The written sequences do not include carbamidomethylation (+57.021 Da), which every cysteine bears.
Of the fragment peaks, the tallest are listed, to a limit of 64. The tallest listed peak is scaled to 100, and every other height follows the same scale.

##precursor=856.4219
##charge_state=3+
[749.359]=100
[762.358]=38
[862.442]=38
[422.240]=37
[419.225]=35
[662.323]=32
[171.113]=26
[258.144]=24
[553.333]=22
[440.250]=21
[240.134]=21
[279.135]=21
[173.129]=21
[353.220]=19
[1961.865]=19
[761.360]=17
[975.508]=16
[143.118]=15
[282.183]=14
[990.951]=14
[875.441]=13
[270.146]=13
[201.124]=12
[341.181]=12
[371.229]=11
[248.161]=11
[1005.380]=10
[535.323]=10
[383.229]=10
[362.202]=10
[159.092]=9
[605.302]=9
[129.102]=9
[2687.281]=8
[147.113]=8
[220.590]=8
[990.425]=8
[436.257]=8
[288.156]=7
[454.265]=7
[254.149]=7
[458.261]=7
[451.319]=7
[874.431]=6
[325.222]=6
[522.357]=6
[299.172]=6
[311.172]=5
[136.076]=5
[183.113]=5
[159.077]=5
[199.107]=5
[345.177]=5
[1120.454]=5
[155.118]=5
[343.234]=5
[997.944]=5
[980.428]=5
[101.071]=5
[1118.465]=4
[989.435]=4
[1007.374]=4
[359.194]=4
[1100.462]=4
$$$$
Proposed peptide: ASISLPTSCASAGTQCLISGWGNTK (prob. 90%)
PTMs: only the fixed ones
Monoisotopic mass: 2566.2156 Da
Precursor mass error: +11.0 ppm
Explained intensity: 47%
Bonds covered: 11 of 24
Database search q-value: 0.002
Protein: Serine protease 1 (PRSS1, P00760)
Position in protein: 124-148
Protein's organism: Bos taurus
Measured neutral mass: 2566.244 Da
Residues whose order the peaks leave open: A1-S2, I3-S4, L5-C16
Fragment annotation: {"imm. Q": 101.071, "y1-H2O": 129.102, "y1": 147.113, "b2": 159.077, "imm. W": 159.092, "ISG-H2O internal": 240.134, "y2": 248.161, "b3-H2O": 254.149, "ISG internal": 258.144, "SIS-H2O internal": 270.146, "SIS internal": 288.156, "b4-H2O": 341.181, "y3-NH3": 345.177, "b4": 359.194, "y3": 362.202, "LISG internal": 371.229, "y4": 419.225, "b5-H2O": 454.265, "y5": 605.302, "y6": 662.323, "y7": 749.359, "y8": 862.442, "y9": 975.508, "y19-H2O(2+)": 990.951}

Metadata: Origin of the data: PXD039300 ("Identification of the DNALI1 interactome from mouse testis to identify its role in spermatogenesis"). Sample species: Mus musculus. The sample: material: testis; genotype: Dnali1 knockout; treatment: anti-DNALI1 immunoprecipitation; extract: anti-DNALI1 immunoprecipitate; method: Orbitrap Fusion HCD DDA. The proteins had been digested by trypsin. Fragments with a clear isotope pattern were recalculated as singly charged ions.